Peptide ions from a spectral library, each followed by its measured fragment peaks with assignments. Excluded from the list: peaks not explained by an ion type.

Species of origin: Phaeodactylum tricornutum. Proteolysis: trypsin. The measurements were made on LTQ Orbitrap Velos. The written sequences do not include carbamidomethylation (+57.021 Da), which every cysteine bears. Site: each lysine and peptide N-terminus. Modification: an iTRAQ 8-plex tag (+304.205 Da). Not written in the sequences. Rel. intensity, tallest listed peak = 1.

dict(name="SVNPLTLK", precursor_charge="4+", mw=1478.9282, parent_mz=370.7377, peak_list=[(183.149, 0.30, "PL-CO internal"), (187.144, 0.33, "LT-CO internal"), (211.144, 0.18, "PL internal"), (214.119, 0.07, "VN internal"), (215.139, 0.11, "LT internal"), (226.160, 0.04, "y(1)++"), (282.703, 0.08, "y(2)++"), (294.181, 0.09, "PLT-H2O internal"), (305.210, 0.10, "cleaved tag"), (312.192, 0.15, "PLT internal"), (392.241, 0.68, "b(1)"), (425.273, 0.03, "PLTL internal"), (429.291, 0.15, "y(5)-H2O++"), (438.295, 0.15, "y(5)++"), (451.315, 1.00, "y(1)"), (463.316, 0.10, "a(2)"), (473.301, 0.11, "b(2)-H2O"), (491.310, 0.50, "b(2)"), (564.399, 0.30, "y(2)"), (577.362, 0.03, "a(3)"), (587.343, 0.04, "b(3)-H2O"), (605.353, 0.84, "b(3)"), (665.446, 0.44, "y(3)"), (778.529, 0.09, "y(4)")])
Certainty: near certain